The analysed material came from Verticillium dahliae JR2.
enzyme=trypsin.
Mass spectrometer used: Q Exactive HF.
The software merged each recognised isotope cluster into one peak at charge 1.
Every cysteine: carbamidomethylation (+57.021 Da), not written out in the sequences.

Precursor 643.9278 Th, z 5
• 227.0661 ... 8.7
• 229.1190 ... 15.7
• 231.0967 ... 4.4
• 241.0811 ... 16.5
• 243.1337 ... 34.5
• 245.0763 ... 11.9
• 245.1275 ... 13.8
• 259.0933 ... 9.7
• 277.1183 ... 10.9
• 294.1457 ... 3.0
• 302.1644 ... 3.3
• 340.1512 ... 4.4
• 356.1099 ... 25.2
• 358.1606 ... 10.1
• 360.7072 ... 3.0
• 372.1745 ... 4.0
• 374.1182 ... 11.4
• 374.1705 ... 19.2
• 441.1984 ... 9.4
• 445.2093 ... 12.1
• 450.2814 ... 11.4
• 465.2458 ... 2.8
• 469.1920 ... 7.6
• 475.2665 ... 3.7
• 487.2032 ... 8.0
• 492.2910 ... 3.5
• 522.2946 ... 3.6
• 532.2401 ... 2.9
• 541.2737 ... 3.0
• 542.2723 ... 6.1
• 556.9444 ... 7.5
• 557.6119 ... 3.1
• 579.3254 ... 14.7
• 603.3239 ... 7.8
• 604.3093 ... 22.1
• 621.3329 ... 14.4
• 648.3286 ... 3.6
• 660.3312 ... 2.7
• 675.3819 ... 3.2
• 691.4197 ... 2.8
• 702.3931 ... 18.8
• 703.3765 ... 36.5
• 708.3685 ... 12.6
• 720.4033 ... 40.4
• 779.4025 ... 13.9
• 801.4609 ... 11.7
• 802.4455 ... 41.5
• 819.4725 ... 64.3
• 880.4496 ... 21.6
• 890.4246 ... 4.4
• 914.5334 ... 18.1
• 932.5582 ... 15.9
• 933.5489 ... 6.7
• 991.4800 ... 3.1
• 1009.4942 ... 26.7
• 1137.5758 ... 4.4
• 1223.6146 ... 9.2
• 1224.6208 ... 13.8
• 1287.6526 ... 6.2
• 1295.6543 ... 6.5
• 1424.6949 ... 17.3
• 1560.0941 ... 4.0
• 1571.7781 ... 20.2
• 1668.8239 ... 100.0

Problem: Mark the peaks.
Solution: y3 +FKR (450.2814); y4 +E (579.3254); y5 +E (708.3685); y6 +A (779.4025); y7 +T (880.4496); y8 +E (1009.4942); y9 +K (1137.5758); y10 +S (1224.6208); y11 +A (1295.6543); y11(2+) (648.3286); y12 +E (1424.6949); y13 +F (1571.7781); y14 +P (1668.8239); y14(3+) (556.9444); b4 (492.2910); b5 +E (621.3329); b6 +V (720.4033); b6(2+) (360.7072); b7 +V (819.4725); b8 +I (932.5582); y8-H2O (991.4800); y15-H2O(2+) (890.4246); b4-NH3 (475.2665); b5-H2O (603.3239); b5-NH3 (604.3093); b5-H2O(2+) (302.1644); b6-H2O (702.3931); b6-NH3 (703.3765); b7-H2O (801.4609); b7-NH3 (802.4455); b8-H2O (914.5334); b9-H2O(2+) (522.2946); b11-H2O (1287.6526); int(ED-H2O) (227.0661); int(EV) (229.1190); int(ET) (231.0967); int(EE-H2O) (241.0811); int(IE) (243.1337); int(ED) (245.0763); int(PF) (245.1275); int(EE) (259.0933); int(FE) (277.1183); int(EDL-H2O) (340.1512); int(EED-H2O) (356.1099); int(EDL) (358.1606); int(IEE) (372.1745); int(EED) (374.1182); int(EPF) (374.1705); int(PFEA) (445.2093); int(HEVV) (465.2458); int(IEED) (487.2032); int(PFEAS) (532.2401); int(PFEASK) (660.3312)

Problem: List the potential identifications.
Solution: QLLHEVVIEEDLEPFEASKETAEEFKR (confidence 0.99)